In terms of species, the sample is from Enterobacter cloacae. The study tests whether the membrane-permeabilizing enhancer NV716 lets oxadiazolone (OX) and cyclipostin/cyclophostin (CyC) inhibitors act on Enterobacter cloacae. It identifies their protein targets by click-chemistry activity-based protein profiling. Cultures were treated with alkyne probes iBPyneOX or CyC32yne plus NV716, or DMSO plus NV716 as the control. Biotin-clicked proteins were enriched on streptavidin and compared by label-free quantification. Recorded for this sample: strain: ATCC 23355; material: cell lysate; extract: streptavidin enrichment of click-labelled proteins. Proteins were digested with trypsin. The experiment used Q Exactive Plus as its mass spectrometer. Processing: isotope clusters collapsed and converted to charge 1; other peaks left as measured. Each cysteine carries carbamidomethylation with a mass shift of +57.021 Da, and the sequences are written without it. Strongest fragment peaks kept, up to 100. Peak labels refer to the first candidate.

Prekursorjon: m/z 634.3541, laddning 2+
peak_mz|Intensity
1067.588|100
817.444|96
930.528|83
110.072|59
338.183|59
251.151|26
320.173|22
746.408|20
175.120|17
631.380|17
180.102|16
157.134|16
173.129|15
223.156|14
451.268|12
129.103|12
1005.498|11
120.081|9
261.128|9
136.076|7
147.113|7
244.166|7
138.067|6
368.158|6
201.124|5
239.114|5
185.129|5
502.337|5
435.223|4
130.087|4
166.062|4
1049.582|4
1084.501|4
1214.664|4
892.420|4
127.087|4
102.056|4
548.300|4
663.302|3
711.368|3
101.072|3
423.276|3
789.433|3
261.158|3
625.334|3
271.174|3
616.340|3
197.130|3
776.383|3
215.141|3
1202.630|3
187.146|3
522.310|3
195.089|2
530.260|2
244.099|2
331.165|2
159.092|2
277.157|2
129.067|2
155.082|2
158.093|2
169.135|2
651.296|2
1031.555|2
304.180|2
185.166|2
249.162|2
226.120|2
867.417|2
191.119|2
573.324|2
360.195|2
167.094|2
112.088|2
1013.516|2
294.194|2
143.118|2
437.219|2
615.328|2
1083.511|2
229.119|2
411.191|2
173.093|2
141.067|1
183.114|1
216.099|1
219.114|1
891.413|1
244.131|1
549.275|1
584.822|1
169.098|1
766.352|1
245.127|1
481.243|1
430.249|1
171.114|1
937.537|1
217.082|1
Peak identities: Imm-E 102.056; Imm-H 110.072; Imm-R-NH3 112.088; int(LA-CO) 157.134; y1-NH3 158.093; a2 173.129; y1 175.120; b2-H2O 183.114; int(LA) 185.129; int(TL-CO) 187.146; int(TL-H2O) 197.130; b2 201.124; int(TL) 215.141; int(LH-CO) 223.156; int(LH) 251.151; y2-NH3 271.174; b3-H2O 320.173; b3 338.183; a4 423.276; int(HLAD) 437.219; b4 451.268; y4 502.337; b5 522.310; y5 631.380; y6 746.408; y7 817.444; b8 867.417; y8 930.528; y9-H2O 1049.582; y9 1067.588
Ranked matches:
  SLHLADETLIR (prob. 99%)
Modified residues: none
Error: +0.4 ppm
Cleavages seen: 8 of 10
Protein match: Erythronate-4-phosphate dehydrogenase (pdxB, A0A7H8UEI9)
Location: 185-195
Organism: Enterobacter cloacae